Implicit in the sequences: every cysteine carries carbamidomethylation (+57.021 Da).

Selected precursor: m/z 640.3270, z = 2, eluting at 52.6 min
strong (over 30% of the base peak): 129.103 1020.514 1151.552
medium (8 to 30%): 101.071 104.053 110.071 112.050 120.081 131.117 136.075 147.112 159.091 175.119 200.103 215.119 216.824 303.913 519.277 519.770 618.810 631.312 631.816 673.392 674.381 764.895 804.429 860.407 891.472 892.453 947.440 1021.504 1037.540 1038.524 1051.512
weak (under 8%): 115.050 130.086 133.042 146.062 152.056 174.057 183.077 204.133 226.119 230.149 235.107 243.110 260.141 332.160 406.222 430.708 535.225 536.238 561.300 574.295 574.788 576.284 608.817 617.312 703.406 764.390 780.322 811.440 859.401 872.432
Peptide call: KMESMTNAVLR
Assignment confidence: confident
Elemental formula: C52H94N16O17S2
Bonds covered: 6 of 10
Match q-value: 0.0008
Protein's organism: Mus musculus
Annotated peaks:
| m/z | ion |
|---|---|
| 104.053 | M immonium |
| 175.119 | y1 |
| 260.141 | b2 |
| 576.284 | y10++ |
| 631.312 | p-H2O++ |
| 631.816 | p-NH3++ |
| 673.392 | y6 |
| 804.429 | y7 |
| 891.472 | y8 |
| 1020.514 | y9 |
| 1151.552 | y10 |

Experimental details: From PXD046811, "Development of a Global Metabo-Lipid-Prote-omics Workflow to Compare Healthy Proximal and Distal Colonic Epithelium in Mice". Taxonomy: Mus musculus. Experimental condition: genotype: wild type; health: healthy. The proteins underwent trypsin digestion. How were the spectra acquired? On Q Exactive HF-X, using HCD.